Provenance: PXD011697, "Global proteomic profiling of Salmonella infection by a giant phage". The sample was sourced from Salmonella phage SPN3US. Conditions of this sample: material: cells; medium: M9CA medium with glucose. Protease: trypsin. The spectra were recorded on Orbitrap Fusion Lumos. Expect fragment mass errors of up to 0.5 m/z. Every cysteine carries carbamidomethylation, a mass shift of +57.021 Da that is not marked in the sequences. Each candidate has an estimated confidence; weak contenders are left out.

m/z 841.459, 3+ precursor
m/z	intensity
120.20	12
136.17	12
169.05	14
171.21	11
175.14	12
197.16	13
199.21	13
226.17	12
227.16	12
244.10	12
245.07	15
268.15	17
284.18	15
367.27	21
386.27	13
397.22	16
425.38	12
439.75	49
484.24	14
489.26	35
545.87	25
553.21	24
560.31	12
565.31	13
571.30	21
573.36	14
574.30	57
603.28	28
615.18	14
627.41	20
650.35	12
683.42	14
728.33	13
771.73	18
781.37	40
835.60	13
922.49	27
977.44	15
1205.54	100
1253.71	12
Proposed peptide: [Delta:H(2)C(2)]-LQESSPLPVLGAVPWSFDLIATR, 90%
Theoretical neutral mass: 2521.3581 Da | Share of listed intensity explained: 66% | Backbone bonds with an ion: 12 of 22 | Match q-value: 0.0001
Fragment assignments: 175.14 y(1) +R | 573.36 y(5) | 922.49 y(8) +SFD | 1205.54 y(10) +PW | 603.28 y(10)(2+) | 268.15 b(2) +[Delta:H(2)C(2)]-LQ | 397.22 b(3) +E | 199.21 b(3)(2+) | 484.24 b(4) +S | 571.30 b(5) +S | 781.37 b(7) +PL | 439.75 b(8)(2+) +P | 977.44 b(9) +V | 489.26 b(9)(2+) | 574.30 b(11)(2+) +LG | 553.21 b(5)-H2O | 565.31 b(11)-H2O(2+) | 545.87 b(10)(2+) or y(9)-H2O(2+) | 650.35 b(6)-H2O or b(13)-H2O(2+) | 120.20 immonium F